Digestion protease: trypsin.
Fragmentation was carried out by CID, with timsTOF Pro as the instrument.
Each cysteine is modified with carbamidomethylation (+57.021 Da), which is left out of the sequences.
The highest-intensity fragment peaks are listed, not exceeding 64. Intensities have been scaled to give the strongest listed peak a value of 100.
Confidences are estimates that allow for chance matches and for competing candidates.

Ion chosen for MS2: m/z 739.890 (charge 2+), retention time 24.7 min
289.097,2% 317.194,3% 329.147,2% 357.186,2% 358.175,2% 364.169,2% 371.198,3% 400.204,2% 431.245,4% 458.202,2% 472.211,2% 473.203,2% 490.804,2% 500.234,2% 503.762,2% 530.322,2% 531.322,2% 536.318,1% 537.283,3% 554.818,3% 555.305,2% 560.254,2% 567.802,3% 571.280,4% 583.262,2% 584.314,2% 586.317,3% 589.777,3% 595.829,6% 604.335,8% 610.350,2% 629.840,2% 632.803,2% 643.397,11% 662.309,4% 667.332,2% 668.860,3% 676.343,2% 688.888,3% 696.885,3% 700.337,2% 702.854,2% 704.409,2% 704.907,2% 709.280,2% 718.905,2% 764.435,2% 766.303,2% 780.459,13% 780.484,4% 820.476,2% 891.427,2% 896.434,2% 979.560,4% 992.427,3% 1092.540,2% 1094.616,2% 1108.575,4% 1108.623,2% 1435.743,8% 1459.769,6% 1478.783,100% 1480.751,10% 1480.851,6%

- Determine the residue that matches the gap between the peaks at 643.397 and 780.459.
  A difference of 137.062 is observed; it matches histidine (H), residue mass 137.059.

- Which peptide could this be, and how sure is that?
  #1 AAEVEAQHIVNAAR: 99%

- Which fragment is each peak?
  [(317.194, "y3"), (329.147, "EAQ internal"), (371.198, "b4"), (431.245, "y4"), (500.234, "b5"), (571.280, "b6"), (595.829, "y11-NH3++"), (604.335, "y11++"), (643.397, "y6"), (668.860, "y12++"), (780.459, "y7"), (979.560, "y9"), (1478.783, "precursor")]

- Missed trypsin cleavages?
  No missed sites.

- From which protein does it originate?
  V-type proton ATPase subunit G1 (VHA-G1, O82628), residues 15 to 28; number of other genes with the same peptide: 1.

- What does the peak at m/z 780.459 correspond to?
  At m/z 780.459: y7, corresponding to the last 7 residues (HIVNAAR), charge 1+.